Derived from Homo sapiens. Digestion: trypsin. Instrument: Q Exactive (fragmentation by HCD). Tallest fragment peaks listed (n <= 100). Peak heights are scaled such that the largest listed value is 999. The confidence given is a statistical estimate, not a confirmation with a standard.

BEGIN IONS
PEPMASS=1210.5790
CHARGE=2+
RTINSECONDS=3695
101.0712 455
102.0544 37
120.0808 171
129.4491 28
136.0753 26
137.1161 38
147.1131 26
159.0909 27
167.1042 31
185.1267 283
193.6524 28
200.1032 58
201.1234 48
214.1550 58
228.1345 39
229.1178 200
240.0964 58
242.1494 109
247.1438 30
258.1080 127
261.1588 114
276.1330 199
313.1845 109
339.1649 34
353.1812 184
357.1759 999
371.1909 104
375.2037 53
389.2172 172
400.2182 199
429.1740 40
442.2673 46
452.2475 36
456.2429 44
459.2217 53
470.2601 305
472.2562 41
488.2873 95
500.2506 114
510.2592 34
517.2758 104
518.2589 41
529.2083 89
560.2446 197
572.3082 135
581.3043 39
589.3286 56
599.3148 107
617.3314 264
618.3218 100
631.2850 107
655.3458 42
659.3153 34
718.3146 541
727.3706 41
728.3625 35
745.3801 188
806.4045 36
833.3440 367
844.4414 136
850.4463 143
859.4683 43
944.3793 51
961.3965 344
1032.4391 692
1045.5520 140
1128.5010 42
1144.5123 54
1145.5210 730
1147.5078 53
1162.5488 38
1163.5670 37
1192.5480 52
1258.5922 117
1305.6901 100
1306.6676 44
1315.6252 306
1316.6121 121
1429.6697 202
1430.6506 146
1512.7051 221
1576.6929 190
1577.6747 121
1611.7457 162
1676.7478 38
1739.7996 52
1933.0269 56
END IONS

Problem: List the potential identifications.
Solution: VEQLFQVM[Oxidation]NGILAQDSAC[Carbamidomethyl]SQR[Label:13C(6)15N(4)] 0.99

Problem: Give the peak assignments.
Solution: 357.18 = b3, 1145.52 = y10, 1032.44 = y9, 718.31 = y6, 101.07 = immonium Q, 833.34 = y7, 961.40 = y8, 1315.63 = y12, 470.26 = b4, 185.13 = y1, 617.33 = b5, 1512.71 = y14-CH4SO, 1429.67 = y13, 229.12 = b2, 276.13 = int FQ, 400.22 = y3, 560.24 = y4, 1576.69 = y14, 745.38 = b6, 353.18 = int EQL-H2O, 389.22 = int QLF, 120.08 = immonium F, 258.11 = int EQ, 1258.59 = y11, 261.16 = int LF, 242.15 = int QL, 313.18 = y2, 631.29 = y5, 599.31 = b5-H2O, 371.19 = int EQL, 517.28 = int QLFQ, 488.29 = int LFQV, 240.10 = int EQ-H2O, 200.10 = int AQ, 214.16 = int QL-CO, 589.33 = a5, 375.20 = int FQV, 944.38 = y8-NH3, 201.12 = a2, 442.27 = a4, 1128.50 = y10-NH3, 727.37 = b6-H2O, 518.26 = int EQLF, 228.13 = int QV, 1162.55 = b10, 102.05 = immonium E, 452.25 = b4-H2O, 728.36 = b6-NH3, 339.16 = b3-H2O

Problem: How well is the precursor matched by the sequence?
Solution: The calculated m/z is 1210.5823, so the error is -2.7 ppm.